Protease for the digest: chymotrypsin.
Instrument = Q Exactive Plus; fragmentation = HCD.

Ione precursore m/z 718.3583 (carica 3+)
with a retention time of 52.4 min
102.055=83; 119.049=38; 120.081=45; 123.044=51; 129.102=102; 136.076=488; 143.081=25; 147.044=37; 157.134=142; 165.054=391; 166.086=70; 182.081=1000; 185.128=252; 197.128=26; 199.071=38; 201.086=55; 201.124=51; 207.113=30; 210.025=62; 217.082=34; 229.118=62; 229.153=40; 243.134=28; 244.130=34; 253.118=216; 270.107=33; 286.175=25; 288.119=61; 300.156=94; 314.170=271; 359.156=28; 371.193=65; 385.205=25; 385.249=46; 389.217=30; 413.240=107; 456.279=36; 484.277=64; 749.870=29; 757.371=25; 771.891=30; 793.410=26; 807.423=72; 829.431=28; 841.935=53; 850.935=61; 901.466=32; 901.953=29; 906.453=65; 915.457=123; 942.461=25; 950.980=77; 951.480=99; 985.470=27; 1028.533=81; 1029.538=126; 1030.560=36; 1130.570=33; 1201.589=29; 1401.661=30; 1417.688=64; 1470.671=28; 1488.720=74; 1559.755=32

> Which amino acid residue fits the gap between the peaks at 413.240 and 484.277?
The gap equals 71.037 and corresponds to alanine (A), which has a residue mass of 71.037.

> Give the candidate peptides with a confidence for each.
  LAEVASGEKKN(deam)SVVEASEAAY, strong

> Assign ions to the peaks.
| m/z | ion |
|---|---|
| 182.081 | y1+ |
| 253.118 | y2+ |
| 185.128 | b2+ |
| 314.170 | b3+ |
| 413.240 | b4+ |
| 484.277 | b5+ |
| 757.371 | b8+ |
| 807.423 | b16++ |
| 850.935 | b17++ |
| 915.457 | b18++ |
| 950.980 | b19++ |
| 841.935 | b17-H2O++ |
| 906.453 | b18-H2O++ |
| 942.461 | b19-NH3++ |
| 157.134 | a2+ |
| 286.175 | a3+ |
| 456.279 | a5+ |
| 143.081 | internal AA |
| 199.071 | internal SE-H2O |
| 201.086 | internal AE |
| 201.124 | internal EV-CO |
| 217.082 | internal SE |
| 229.118 | internal EV |
| 244.130 | internal KN(deam) |
| 270.107 | internal EAS-H2O |
| 288.119 | internal EAS |
| 300.156 | internal AEV |
| 359.156 | internal ASEA |
| 371.193 | internal AEVA |
| 102.055 | immonium E |
| 136.076 | immonium Y |
| 951.480 | b19++ isotope |